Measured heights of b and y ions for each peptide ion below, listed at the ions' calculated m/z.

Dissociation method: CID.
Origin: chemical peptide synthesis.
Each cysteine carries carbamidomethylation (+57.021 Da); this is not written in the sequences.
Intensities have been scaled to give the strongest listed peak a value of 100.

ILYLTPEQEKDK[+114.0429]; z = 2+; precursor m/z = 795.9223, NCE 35
261.156 2 y1
376.183 2 y2
390.239 15 b3
445.714 2 y6^2+
494.241 4 y7^2+
503.323 6 b4
504.278 6 y3
544.765 5 y8^2+
601.307 2 y9^2+
604.370 14 b5
633.320 3 y4
665.848 1 b11^2+
682.838 28 y10^2+
739.380 18 y11^2+
761.379 4 y5
830.466 1 b7
890.421 6 y6
958.524 1 b8
987.474 100 y7
1087.567 3 b9
1088.522 38 y8
1201.606 10 y9
1215.662 2 b10
1330.689 5 b11
1364.669 4 y10

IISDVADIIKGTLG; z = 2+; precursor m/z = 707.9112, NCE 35
227.175 8 b2
314.207 3 b3
347.193 12 y4
429.234 8 b4
475.287 86 y5
528.303 26 b5
534.819 4 b10^2+
563.329 3 b11^2+
588.372 61 y6
594.827 8 y12^2+
599.340 32 b6
613.853 75 b12^2+
651.369 3 y13^2+
670.395 100 b13^2+
701.456 3 y7
714.367 18 b7
816.483 53 y8
827.451 65 b8
887.520 88 y9
940.535 83 b9
986.588 11 y10
1068.630 35 b10
1101.615 8 y11
1125.651 7 b11
1188.647 61 y12
1226.699 81 b12

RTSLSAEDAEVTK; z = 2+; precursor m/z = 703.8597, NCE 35
248.160 19 y2
345.188 2 b3
347.229 17 y3
430.709 5 b8^2+
431.711 1 y8^2+
458.272 9 b4
466.228 5 b9^2+
476.271 5 y4
530.749 6 b10^2+
531.769 2 y10^2+
545.304 6 b5
547.309 63 y5
575.285 1 y11^2+
580.283 2 b11^2+
616.341 9 b6
630.807 18 b12^2+
662.336 12 y6
745.384 20 b7
791.378 3 y7
860.411 100 b8
862.415 5 y8
931.448 25 b9
949.447 5 y9
1060.491 95 b10
1062.531 4 y10
1149.563 2 y11
1159.559 76 b11
1250.611 6 y12
1260.607 26 b12

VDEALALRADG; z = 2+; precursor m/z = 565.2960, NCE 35
191.066 6 y2
215.103 10 b2
262.103 8 y3
344.145 9 b3
415.182 19 b4
418.204 65 y4
434.748 11 b8^2+
458.248 7 y9^2+
470.267 6 b9^2+
515.762 8 y10^2+
527.780 71 b10^2+
528.266 79 b5
531.289 67 y5
599.304 35 b6
602.326 100 y6
712.388 43 b7
715.410 47 y7
786.447 19 y8
868.489 36 b8
915.489 14 y9
939.526 26 b9
1030.516 4 y10

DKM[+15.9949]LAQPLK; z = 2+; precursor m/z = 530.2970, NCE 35
244.129 24 b2
260.197 2 y2
357.250 59 y3
391.165 9 b3
400.702 5 b7^2+
408.736 4 y7^2+
457.244 1 b8^2+
472.784 100 y8^2+
485.308 16 y4
504.249 16 b4
556.345 41 y5
575.286 11 b5
669.429 67 y6
703.344 27 b6
800.397 7 b7
816.465 87 y7
913.481 24 b8

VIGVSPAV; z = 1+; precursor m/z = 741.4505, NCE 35
213.160 2 b2
270.181 1 b3
286.176 62 y3
369.250 4 b4
373.208 100 y4
456.282 61 b5
472.277 6 y5
529.298 28 y6
553.334 11 b6
624.372 87 b7
642.382 10 y7

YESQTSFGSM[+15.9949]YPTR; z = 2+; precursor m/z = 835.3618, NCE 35
276.167 3 y2
293.113 12 b2
373.219 41 y3
380.145 6 b3
487.724 2 y8^2+
508.204 6 b4
531.240 1 y9^2+
536.283 51 y4
581.763 2 y10^2+
609.251 16 b5
645.793 5 y11^2+
683.318 18 y5
689.309 59 y12^2+
696.284 11 b6
753.830 3 y13^2+
770.350 27 y6
827.372 100 y7
843.352 2 b7
900.373 6 b8
974.440 72 y8
987.405 5 b9
1061.472 82 y9
1134.441 14 b10
1162.520 57 y10
1290.578 8 y11
1297.504 26 b11
1377.610 21 y12
1394.557 2 b12
1495.605 4 b13

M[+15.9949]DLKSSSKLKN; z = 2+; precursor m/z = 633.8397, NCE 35
261.156 5 y2
263.070 10 b2
338.703 4 y6^2+
374.240 4 y3
376.154 12 b3
446.267 4 y8^2+
447.223 2 b8^2+
502.335 45 y4
504.249 9 b4
560.322 9 y10^2+
567.813 100 b10^2+
589.367 21 y5
591.281 12 b5
676.399 7 y6
678.313 3 b6
763.431 16 y7
765.345 2 b7
891.526 10 y8
893.440 9 b8
1004.610 6 y9
1006.524 13 b9
1119.637 2 y10
1134.619 5 b10

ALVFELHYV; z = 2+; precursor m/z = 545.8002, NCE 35
185.128 24 b2
281.150 11 y2
284.197 27 b3
404.205 3 y6^2+
418.208 23 y3
431.265 19 b4
453.740 50 y7^2+
487.261 46 b8^2+
510.282 8 y8^2+
531.293 34 y4
560.308 8 b5
660.335 30 y5
673.392 13 b6
807.404 100 y6
810.451 18 b7
906.472 65 y7
973.514 13 b8

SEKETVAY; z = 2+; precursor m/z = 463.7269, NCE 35
182.081 64 y1
217.082 10 b2
253.118 40 y2
345.177 2 b3
352.187 3 y3
355.690 1 y6^2+
373.190 9 b7^2+
474.219 2 b4
575.267 5 b5
582.277 3 y5
674.336 54 b6
710.372 27 y6
745.373 100 b7